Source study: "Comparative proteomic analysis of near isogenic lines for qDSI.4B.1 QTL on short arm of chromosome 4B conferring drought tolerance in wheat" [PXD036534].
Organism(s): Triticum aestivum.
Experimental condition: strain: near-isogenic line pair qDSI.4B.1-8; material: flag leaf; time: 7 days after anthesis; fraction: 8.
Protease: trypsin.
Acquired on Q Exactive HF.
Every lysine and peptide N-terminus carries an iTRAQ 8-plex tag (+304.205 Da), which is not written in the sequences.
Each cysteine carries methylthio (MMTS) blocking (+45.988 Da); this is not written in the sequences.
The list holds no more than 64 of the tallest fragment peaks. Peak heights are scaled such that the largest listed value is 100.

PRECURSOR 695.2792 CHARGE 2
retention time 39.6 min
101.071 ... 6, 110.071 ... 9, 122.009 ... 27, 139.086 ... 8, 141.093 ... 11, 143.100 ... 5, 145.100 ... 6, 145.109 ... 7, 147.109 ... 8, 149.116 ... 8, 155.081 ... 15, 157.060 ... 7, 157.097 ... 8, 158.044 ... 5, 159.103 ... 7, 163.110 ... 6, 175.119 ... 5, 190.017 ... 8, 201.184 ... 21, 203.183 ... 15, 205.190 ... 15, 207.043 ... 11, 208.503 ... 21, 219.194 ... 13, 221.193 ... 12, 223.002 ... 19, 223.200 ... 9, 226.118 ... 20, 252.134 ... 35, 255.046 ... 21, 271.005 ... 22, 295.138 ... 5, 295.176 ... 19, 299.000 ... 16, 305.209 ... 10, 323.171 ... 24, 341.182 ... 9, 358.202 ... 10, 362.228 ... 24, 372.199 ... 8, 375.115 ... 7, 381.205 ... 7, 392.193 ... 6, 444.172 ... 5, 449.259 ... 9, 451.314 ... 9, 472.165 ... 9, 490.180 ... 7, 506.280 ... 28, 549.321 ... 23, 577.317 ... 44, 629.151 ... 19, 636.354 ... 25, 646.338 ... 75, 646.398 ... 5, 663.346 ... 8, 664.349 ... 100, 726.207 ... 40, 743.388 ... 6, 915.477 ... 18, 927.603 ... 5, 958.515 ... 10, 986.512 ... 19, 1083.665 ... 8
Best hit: GSGASPPGACCS
Estimated probability: 0.99
Competing matches: none found
Modifications: only the fixed ones; Formula: C46[13C]7H88N15[15N]O19S4; Calculated monoisotopic mass: 1388.5500 Da; Precursor mass error: -4.4 ppm; Intensity explained: 61%; Cleavages seen: 9 of 11; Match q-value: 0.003; Measured neutral mass: 1388.544 Da; Termini: one end was not made by the enzyme; Order not fixed by the main ion series: P7-G8, C11-S12
Peaks accounted for:
664.349 → b5
646.338 → b5-H2O
577.317 → b4
726.207 → y7
252.134 → internal-PPG
506.280 → b3
636.354 → a5
362.228 → b1
323.171 → internal-PPGA
549.321 → a4
271.005 → internal-CC-CO
255.046 → y2
226.118 → internal-PGA
986.512 → b9
629.151 → y6
915.477 → b8
299.000 → internal-CC
155.081 → internal-PG
305.209 → whole tag
958.515 → a9
449.259 → b2
472.165 → internal-PPGAC
743.388 → b6-H2O